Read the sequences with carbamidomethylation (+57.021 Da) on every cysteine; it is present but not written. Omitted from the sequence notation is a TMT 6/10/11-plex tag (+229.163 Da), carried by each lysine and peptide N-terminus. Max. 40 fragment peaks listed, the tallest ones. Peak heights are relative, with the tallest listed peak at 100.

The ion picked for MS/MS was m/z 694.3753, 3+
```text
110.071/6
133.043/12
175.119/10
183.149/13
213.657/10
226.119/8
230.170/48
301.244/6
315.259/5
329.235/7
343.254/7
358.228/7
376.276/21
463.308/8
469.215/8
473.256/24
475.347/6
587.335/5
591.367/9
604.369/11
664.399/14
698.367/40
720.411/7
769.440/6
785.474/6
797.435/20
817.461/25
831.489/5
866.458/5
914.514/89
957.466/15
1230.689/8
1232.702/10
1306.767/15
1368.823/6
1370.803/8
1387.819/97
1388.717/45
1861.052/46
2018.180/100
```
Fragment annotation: y1+ (376.276) | y2+ (463.308) | y3+ (591.367) | y4+ (720.411) | y5+ (817.461) | y6+ (914.514) | b3+ (473.256) | b5+ (698.367) | b6+ (797.435) | b7+ (957.466) | a6+ (769.440) | internal-GAP (226.119) | Imm-C(cam) (133.043) | cleaved tag (230.170)
Interpretation: DGAPQVCPIPPEQSK - secure, 99%
Chemical formula: C85[13C]8H151N21[15N]2O28S; Theoretical neutral mass: 2080.1029 Da; Explained intensity: 42%; Bonds covered: 10 of 14; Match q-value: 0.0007; Source protein: Serine/threonine-protein kinase MRCK beta (CDC42BPB, Q9Y5S2); Stretches of unproven order: D1-A3, P4-Q5, P8-I9

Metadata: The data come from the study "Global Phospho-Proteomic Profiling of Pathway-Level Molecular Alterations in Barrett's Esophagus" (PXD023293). The sample derives from Homo sapiens. Protein digestion was performed with trypsin. Source instrument: Q Exactive HF-X. Fragment peaks have been charge-reduced to 1+ wherever their charge could be determined.